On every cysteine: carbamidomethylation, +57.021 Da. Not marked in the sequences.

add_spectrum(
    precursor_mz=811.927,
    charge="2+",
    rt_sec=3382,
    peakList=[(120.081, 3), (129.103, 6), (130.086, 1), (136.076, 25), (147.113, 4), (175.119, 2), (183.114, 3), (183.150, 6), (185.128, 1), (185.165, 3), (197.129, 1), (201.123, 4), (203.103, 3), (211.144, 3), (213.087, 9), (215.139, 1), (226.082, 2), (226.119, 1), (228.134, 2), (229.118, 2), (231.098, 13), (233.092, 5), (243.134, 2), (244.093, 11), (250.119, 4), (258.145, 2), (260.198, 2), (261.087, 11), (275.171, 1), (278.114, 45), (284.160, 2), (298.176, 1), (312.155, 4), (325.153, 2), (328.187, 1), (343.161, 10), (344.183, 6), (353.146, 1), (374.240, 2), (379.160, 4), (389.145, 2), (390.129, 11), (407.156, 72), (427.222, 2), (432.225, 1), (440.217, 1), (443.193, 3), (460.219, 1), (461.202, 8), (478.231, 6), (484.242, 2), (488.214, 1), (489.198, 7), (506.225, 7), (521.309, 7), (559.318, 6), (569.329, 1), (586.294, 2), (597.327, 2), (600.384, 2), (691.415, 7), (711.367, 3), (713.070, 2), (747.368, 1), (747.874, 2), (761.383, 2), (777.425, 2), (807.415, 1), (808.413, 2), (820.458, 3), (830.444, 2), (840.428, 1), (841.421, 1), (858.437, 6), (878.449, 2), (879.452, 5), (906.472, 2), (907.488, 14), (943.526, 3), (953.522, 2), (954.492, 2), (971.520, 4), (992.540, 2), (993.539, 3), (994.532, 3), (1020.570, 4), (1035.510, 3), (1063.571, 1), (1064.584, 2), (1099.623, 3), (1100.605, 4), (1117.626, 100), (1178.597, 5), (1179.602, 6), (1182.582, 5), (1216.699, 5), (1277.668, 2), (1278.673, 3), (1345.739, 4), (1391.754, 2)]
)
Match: YNEVPISEGINFIK
Confidence: confident
Elemental formula: C75H115N17O23 | Theoretical neutral mass: 1621.8352 Da | Explained intensity: 73% | Bonds covered: 10 of 13 | Protein: Methyltransferase (GPY51_16745, A0A6L9JQS9) | Measured neutral mass: 1621.839 Da | Residues the ladder does not order: Y1-N2, G9-I10, N11-F12
Peak assignments: 147.113: y1+; 260.198: y2+; 521.309: y4+; 691.415: y6+; 820.458: y7+; 907.488: y8+; 1020.570: y9+; 1117.626: y10+; 559.318: y10++; 1216.699: y11+; 1345.739: y12+; 278.114: b2+; 407.156: b3+; 506.225: b4+; 129.103: y1-H2O+; 130.086: y1-NH3+; 1099.623: y10-H2O+; 1100.605: y10-NH3+; 261.087: b2-NH3+; 389.145: b3-H2O+; 390.129: b3-NH3+; 488.214: b4-H2O+; 489.198: b4-NH3+; 250.119: a2+; 379.160: a3+; 478.231: a4+; 183.114: internal-IS-H2O; 183.150: internal-PI-CO; 197.129: internal-VP; 201.123: internal-IS; 211.144: internal-PI; 226.082: internal-NE-H2O; 228.134: internal-IN; 229.118: internal-EV; 244.093: internal-NE; 298.176: internal-PIS; 325.153: internal-NEV-H2O; 343.161: internal-NEV; 427.222: internal-PISE; 432.225: internal-GINF; 440.217: internal-NEVP; 484.242: internal-PISEG; 597.327: internal-PISEGI; 120.081: imm F; 136.076: imm Y

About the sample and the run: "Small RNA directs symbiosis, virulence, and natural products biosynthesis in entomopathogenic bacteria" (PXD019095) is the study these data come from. The sample was obtained from Photorhabdus laumondii. The enzyme used for digestion was trypsin. These spectra were measured on Q Exactive.